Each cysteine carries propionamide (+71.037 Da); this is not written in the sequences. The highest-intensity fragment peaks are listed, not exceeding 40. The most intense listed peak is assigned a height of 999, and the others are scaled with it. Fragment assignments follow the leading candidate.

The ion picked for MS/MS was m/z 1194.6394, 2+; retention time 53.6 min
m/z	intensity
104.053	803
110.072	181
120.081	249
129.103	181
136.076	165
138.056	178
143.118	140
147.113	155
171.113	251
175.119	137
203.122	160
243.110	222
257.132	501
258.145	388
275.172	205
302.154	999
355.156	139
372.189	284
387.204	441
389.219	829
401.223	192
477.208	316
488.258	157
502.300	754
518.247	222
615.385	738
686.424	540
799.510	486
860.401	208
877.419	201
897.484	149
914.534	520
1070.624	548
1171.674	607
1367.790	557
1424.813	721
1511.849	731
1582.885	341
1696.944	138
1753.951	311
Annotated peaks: imm(M) = 104.05 | imm(F) = 120.08 | y1-H2O = 129.10 | a2 = 143.12 | y1 = 147.11 | b2 = 171.11 | int. NQ = 243.11 | y2-NH3 = 258.15 | y2 = 275.17 | b3 = 302.15 | y3-NH3 = 372.19 | y3 = 389.22 | b4 = 401.22 | b5 = 488.26 | y4 = 502.30 | y5 = 615.39 | y6 = 686.42 | y7 = 799.51 | b9-NH3 = 860.40 | b9 = 877.42 | y8 = 914.53 | y10 = 1070.62 | y11 = 1171.67 | y13 = 1367.79 | y14 = 1424.81 | y15 = 1511.85 | y16 = 1582.89 | y18 = 1753.95
Candidates, best first: {"GLMVSFGNASGPVTGVDLALLNQK": 0.85, "GLMVSFGNASGPVTGVDLAILNQK": 0.15}
Mass alone cannot separate the I and L versions.
Molecular formula: C105H174N28O33S | Calculated mass: 2387.2519 Da | Precursor error: +5.2 ppm | Share of listed intensity explained: 82% | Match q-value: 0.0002 | Observed mass: 2387.264 Da

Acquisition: Proteolytic enzyme: trypsin. The experiment used Q Exactive as its mass spectrometer.